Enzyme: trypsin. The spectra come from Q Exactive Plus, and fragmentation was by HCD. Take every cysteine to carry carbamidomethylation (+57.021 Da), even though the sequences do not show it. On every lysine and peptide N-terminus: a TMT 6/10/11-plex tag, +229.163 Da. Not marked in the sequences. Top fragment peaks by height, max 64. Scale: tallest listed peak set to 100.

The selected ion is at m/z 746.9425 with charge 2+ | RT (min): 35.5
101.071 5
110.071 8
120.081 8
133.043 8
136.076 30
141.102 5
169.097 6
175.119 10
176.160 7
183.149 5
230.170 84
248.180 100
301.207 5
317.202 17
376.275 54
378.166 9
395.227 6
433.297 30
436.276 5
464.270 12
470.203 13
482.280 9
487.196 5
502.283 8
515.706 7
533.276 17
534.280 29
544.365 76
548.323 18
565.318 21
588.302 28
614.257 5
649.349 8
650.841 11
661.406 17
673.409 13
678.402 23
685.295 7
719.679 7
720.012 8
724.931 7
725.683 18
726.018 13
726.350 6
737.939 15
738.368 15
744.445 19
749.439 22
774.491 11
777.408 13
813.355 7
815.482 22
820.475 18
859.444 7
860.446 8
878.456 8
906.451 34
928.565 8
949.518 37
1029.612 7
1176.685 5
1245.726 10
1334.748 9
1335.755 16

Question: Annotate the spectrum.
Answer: 230.170 cleaved tag; 544.365 y3; 376.275 y1; 949.518 b7; 678.402 b4; 749.439 b5; 815.482 y6; 565.318 b3; 744.445 y5; 820.475 b6; 317.202 b1; 737.939 parent-H2O^2; 673.409 y4; 464.270 b2; 928.565 y7; 120.081 Imm-F; 1029.612 y8; 436.276 a2; 1176.685 y9

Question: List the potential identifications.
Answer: SFTLAAEPAK - 99%

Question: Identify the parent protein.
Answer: PEGA domain-containing protein (E8L03_03875, A0ABX6NKT9), residues 35 to 44 (other genes whose proteins hold it: 1).